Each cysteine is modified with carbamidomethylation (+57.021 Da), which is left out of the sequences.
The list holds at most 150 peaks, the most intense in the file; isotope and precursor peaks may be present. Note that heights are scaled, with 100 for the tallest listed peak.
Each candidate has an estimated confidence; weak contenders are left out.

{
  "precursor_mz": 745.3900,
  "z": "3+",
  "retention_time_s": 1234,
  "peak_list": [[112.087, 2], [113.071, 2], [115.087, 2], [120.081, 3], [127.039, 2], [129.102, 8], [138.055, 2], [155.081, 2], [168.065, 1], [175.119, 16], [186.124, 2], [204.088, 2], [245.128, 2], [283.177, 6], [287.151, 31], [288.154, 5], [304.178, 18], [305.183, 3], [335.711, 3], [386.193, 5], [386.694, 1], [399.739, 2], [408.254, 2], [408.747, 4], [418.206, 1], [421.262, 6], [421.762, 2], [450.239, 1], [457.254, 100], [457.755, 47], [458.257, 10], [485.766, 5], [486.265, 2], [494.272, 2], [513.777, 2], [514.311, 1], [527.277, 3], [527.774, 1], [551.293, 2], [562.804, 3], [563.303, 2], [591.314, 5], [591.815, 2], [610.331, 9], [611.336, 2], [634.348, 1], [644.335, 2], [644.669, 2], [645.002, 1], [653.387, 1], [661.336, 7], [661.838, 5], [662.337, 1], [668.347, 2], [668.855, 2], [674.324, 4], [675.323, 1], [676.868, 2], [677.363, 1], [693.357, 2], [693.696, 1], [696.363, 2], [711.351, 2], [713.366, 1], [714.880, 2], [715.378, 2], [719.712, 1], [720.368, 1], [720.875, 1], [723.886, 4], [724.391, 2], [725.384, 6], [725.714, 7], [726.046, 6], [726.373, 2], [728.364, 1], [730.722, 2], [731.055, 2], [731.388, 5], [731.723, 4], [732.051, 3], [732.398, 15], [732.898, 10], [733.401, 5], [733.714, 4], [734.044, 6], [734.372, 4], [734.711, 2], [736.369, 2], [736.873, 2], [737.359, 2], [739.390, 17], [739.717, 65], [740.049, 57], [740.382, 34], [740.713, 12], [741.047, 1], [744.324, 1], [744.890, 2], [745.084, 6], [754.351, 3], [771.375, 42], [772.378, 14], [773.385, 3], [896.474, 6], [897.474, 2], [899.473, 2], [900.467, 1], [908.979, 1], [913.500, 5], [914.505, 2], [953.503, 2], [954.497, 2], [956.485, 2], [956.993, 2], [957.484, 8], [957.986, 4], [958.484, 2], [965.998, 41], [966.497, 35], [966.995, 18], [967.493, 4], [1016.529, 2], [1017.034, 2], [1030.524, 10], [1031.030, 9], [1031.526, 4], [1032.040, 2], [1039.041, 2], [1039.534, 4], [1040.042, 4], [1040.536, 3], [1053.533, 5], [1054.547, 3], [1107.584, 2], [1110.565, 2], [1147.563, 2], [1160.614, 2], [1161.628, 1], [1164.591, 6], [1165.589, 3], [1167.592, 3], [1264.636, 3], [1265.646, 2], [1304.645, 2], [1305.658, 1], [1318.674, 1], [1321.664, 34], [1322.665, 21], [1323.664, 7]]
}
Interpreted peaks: 112.087 is imm R-NH3; 120.081 is imm F; 155.081 is internal GP; 175.119 is y1; 283.177 is internal KPG; 287.151 is b2-NH3; 288.154 is b2-NH3+i; 304.178 is b2; 305.183 is b2+i; 335.711 is b5²⁺; 399.739 is b6²⁺; 457.254 is b7²⁺; 457.755 is b7²⁺+i; 458.257 is b7²⁺+2i; 485.766 is b8²⁺; 486.265 is b8²⁺+i; 514.311 is b4; 527.277 is y10²⁺; 527.774 is y10²⁺+i; 562.804 is b10²⁺; 563.303 is b10²⁺+i; 591.314 is b11²⁺; 591.815 is b11²⁺+i; 610.331 is internal PIRQD; 611.336 is internal PIRQD+i; 644.335 is y19³⁺; 644.669 is y19³⁺+i; 645.002 is y19³⁺+2i; 653.387 is b5-NH3; 661.336 is y14²⁺; 661.838 is y14²⁺+i; 662.337 is y14²⁺+2i; 696.363 is y20³⁺; 739.390 is p-H2O³⁺; 739.717 is p-NH3³⁺; 740.049 is p-NH3³⁺+i; 740.382 is p-NH3³⁺+2i; 740.713 is p-NH3³⁺+3i; 896.474 is b7-NH3; 897.474 is b7-NH3+i; 913.500 is b7; 914.505 is b7+i; 953.503 is b8-NH3; 956.485 is y9; 957.484 is b19-NH3²⁺; 957.986 is b19-NH3²⁺+i; 958.484 is b19-NH3²⁺+2i; 965.998 is b19²⁺; 966.497 is b19²⁺+i; 966.995 is b19²⁺+2i; 967.493 is b19²⁺+3i; 1030.524 is b20²⁺; 1031.030 is b20²⁺+i; 1031.526 is b20²⁺+2i; 1053.533 is y10; 1107.584 is b10-NH3; 1110.565 is y11; 1164.591 is b11-NH3; 1165.589 is b11-NH3+i; 1167.592 is y12; 1264.636 is y13; 1265.646 is y13+i; 1304.645 is y14-NH3; 1305.658 is y14-NH3+i; 1321.664 is y14; 1322.665 is y14+i; 1323.664 is y14+2i
Top candidate: FRPIRQDGPGGPTKPGTQ(-17.03)GER, favoured

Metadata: Sample species: Dreissena rostriformis bugensis. The sample: material: digestive gland. Protein digestion was performed with trypsin. These spectra were measured on Q Exactive HF-X.